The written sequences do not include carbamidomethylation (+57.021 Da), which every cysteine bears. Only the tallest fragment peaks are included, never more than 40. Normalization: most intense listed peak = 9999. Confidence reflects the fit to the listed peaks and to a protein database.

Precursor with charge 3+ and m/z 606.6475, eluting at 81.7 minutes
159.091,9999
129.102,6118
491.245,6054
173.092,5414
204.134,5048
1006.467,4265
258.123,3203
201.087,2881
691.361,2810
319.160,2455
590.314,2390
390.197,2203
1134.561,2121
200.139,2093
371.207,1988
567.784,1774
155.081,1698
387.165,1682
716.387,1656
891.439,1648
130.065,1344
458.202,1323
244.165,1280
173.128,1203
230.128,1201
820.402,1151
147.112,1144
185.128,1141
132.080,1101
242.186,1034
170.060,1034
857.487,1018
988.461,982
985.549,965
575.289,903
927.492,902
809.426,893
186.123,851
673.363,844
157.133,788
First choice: AEWALLKDAETVTADGK
ID confidence: 99%
Modified residues: none | Precursor error: -0.0 ppm | Source protein: Phosphoenolpyruvate-protein phosphotransferase (ptsI, P45595) | Neutral mass: 1816.921 Da | Residues the ladder does not order: A1-E2
Peaks accounted for:
129.102 y1-H2O
147.112 y1
157.133 internal-AL-CO
159.091 immonium W
173.092 a2
185.128 internal-AL
186.123 y2-H2O
201.087 b2
204.134 y2
230.128 internal-WA-CO
242.186 internal-LK
258.123 internal-WA
319.160 y3
371.207 internal-WAL
387.165 b3
390.197 y4
458.202 b4
491.245 y5
567.784 y11++
590.314 y6
691.361 y7
716.387 y14++
809.426 y15++
820.402 y8
891.439 y9
927.492 b8
988.461 y10-H2O
1006.467 y10
1134.561 y11

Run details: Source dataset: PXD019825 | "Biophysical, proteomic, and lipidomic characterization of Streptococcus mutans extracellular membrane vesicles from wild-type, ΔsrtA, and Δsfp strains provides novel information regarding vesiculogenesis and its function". Species of origin: Streptococcus mutans serotype C. Recorded for this sample: material: cytoplasmic membrane; medium: Terleckyj defined medium; genotype: srtA deletion. The digestion used trypsin. Instrument: Q Exactive HF.